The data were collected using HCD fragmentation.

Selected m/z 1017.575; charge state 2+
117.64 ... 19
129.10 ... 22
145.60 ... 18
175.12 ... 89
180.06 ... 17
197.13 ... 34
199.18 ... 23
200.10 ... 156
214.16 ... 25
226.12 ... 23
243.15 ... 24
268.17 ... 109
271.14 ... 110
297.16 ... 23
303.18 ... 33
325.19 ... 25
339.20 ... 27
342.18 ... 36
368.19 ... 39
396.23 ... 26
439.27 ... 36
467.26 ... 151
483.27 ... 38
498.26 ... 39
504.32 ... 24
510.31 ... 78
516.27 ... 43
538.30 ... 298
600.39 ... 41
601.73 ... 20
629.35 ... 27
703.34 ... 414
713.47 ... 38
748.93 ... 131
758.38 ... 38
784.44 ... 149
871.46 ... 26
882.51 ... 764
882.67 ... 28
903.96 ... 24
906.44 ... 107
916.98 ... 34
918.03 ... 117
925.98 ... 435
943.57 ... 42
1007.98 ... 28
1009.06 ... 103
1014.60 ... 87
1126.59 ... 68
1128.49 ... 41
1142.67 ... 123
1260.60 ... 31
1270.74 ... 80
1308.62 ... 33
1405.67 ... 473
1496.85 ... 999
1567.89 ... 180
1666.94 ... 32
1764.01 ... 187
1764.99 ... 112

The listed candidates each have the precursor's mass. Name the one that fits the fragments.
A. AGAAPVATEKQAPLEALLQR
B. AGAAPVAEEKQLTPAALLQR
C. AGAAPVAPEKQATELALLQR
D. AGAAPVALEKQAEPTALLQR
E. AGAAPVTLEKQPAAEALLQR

Final answer: C, AGAAPVAPEKQATELALLQR. For the b and y ions, the match counts are 16 for A, 16 for B, 21 for C, 16 for D and 13 for E.

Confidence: firm, 99%
Identified fragments: y1+ +R at 175.12 | y2+ +Q at 303.18 | y5+ +ALL at 600.39 | y6+ +L at 713.47 | y8+ +TE at 943.57 | y9+ +A at 1014.60 | y10+ +Q at 1142.67 | y11+ +K at 1270.74 | y13+ +PE at 1496.85 | y13++ at 748.93 | y14+ +A at 1567.89 | y14++ at 784.44 | y15+ +V at 1666.94 | y16+ +P at 1764.01 | y16++ at 882.51 | y17++ +A at 918.03 | b3+ +AGA at 200.10 | b4+ +A at 271.14 | b5+ +P at 368.19 | b6+ +V at 467.26 | b7+ +A at 538.30 | a4+ at 243.15 | a7+ at 510.31 | precursor-NH3++ at 1009.06 | internal PV at 197.13 | internal APV at 268.17 | internal GAAP at 297.16 | internal AAPV at 339.20